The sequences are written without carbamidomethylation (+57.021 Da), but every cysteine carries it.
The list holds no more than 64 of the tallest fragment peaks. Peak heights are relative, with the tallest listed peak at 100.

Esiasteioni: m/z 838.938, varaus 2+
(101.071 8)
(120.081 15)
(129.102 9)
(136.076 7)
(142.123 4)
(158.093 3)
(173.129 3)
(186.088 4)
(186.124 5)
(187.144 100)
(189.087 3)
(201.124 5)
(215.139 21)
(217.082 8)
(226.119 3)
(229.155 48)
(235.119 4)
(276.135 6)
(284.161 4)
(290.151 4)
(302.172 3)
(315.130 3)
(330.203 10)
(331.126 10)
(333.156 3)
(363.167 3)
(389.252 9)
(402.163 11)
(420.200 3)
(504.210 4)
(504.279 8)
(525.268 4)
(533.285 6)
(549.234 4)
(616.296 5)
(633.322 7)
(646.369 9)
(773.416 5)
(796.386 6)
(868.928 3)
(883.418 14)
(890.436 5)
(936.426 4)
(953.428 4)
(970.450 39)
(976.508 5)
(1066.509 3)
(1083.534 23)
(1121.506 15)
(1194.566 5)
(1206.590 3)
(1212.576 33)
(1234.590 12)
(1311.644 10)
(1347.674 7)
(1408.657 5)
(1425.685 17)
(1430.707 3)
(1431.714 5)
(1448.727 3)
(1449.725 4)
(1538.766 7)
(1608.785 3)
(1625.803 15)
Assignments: 229.155 [y2 +PI], 330.203 [y3 +T], 186.088 [b2 +NA], 420.200 [b4 +PH], 533.285 [b5 +L], 646.369 [b6 +I], 890.436 [b8 +N(deam)E], 1121.506 [b10 +CA], 1234.590 [b11 +L], 1347.674 [b12 +I], 1448.727 [b13 +T], 1430.707 [b13-H2O], 158.093 [a2], 1206.590 [a11], 1431.714 [b13-H2O M+1], 1449.725 [b13 M+1]
Putative peptide: NAPHLIN(deam)ECALITPI, probability 0.99
Modifications: deamidation on N7 | Chemical formula: C74H121N19O23S | Matched intensity: 22% | Stretches of unproven order: N1-A2, P3-H4, N7-E8, C9-A10, P14-I15

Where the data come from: In terms of species, the sample is from Borreliella burgdorferi. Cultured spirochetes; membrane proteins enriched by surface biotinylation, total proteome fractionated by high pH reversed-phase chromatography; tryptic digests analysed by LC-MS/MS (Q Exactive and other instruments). Conditions of this sample: run type: fraction series; strain: B31-5A4; extract: total proteome, high pH reversed-phase fractionation; fraction: fraction 1.